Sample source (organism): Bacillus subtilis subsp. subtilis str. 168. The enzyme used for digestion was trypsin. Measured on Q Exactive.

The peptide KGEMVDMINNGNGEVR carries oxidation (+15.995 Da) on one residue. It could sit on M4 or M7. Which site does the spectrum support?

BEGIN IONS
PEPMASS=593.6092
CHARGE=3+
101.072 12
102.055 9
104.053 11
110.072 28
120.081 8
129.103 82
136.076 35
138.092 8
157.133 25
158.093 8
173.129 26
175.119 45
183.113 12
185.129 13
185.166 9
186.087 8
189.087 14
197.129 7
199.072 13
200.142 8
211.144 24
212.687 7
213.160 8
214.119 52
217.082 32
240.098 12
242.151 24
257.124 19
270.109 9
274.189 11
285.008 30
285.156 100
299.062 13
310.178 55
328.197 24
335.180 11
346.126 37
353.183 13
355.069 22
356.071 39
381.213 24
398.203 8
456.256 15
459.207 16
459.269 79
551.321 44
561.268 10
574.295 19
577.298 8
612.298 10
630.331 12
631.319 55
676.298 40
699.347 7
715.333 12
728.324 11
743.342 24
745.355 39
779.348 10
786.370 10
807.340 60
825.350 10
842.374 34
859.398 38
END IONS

The modification sits at M4, so the peptide is KGEM(ox)VDMINNGNGEVR. Supporting ion data: b5 at 561.268 and b6 at 676.298. Fit: M4, not M7.

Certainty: high
Fragment assignments: 102.055 = imm. E, 104.053 = imm. M, 158.093 = y1-NH3, 175.119 = y1, 274.189 = y2, 398.203 = b4-CH4SO, 561.268 = b5, 574.295 = y5, 612.298 = b6-CH4SO, 631.319 = y6, 676.298 = b6, 728.324 = y7-NH3, 743.342 = b7-CH4SO, 745.355 = y7, 779.348 = a7, 807.340 = b7, 842.374 = y8-NH3, 859.398 = y8